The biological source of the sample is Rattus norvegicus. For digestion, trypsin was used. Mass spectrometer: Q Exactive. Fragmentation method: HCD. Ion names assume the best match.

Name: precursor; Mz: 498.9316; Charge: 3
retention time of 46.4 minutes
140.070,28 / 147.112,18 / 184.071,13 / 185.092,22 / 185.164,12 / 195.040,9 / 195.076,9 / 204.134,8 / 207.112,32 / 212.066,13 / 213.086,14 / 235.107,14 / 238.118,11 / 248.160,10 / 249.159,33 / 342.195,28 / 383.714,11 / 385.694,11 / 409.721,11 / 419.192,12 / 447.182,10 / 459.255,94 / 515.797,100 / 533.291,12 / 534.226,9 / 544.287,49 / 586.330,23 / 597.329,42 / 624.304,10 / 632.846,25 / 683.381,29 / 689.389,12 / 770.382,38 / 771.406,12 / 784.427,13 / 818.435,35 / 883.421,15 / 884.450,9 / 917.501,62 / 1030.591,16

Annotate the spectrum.
147.11	y1
248.16	y2
533.29	y5
689.39	y6
818.44	y7
409.72	y7^2
917.50	y8
459.26	y8^2
1030.59	y9
515.80	y9^2
597.33	y10^2
632.85	y11^2
213.09	b2-H2O
447.18	b4-H2O
185.09	PS internal
207.11	AY-CO internal
235.11	AY internal

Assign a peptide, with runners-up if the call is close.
{"ETAYIVERPSTTK": 0.99}